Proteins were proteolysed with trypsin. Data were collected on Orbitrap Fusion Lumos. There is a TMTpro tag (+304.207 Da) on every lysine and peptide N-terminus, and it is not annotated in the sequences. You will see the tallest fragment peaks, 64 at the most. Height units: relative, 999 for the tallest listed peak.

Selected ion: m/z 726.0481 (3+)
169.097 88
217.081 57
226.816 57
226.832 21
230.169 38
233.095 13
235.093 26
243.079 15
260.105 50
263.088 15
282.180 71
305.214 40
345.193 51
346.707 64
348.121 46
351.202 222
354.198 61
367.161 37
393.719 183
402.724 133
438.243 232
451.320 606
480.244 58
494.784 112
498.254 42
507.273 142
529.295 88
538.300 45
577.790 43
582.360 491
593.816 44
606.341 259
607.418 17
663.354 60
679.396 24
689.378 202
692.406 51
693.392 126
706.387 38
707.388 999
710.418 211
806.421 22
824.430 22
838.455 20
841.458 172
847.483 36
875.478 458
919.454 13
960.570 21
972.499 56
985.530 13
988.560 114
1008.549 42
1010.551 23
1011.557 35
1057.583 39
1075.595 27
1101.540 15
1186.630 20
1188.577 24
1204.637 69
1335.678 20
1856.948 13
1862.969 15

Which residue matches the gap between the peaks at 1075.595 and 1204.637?
Subtraction gives 129.042, which matches the residue mass of glutamate (E) (129.043).

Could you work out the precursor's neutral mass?
2175.122 Da, which is the difference m/z − 1.00728 multiplied by 3.

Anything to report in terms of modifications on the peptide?
No.

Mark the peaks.
* 707.388 = b4
* 451.320 = y1
* 582.360 = y2
* 875.478 = b6
* 606.341 = b3
* 710.418 = y3
* 689.378 = b4-H2O
* 841.458 = y4
* 507.273 = b2
* 693.392 = y3-NH3
* 988.560 = b7
* 169.097 = int. PA
* 282.180 = int. PAL
* 1204.637 = b9
* 217.081 = int. SE
* 972.499 = y5
* 692.406 = y3-H2O
* 260.105 = int. MQ
* 348.121 = int. SEM
* 498.254 = int. PALSE
* 305.214 = intact tag
* 1057.583 = b8-H2O
* 847.483 = a6
* 1075.595 = b8
* 235.093 = int. MM-CO
* 1188.577 = y7
* 679.396 = a4
* 824.430 = y4-NH3
* 960.570 = a7
* 1335.678 = b10
* 1186.630 = b9-H2O
* 263.088 = int. MM
* 1101.540 = y6

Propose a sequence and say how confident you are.
SDVTPALSEMMQMK [99%]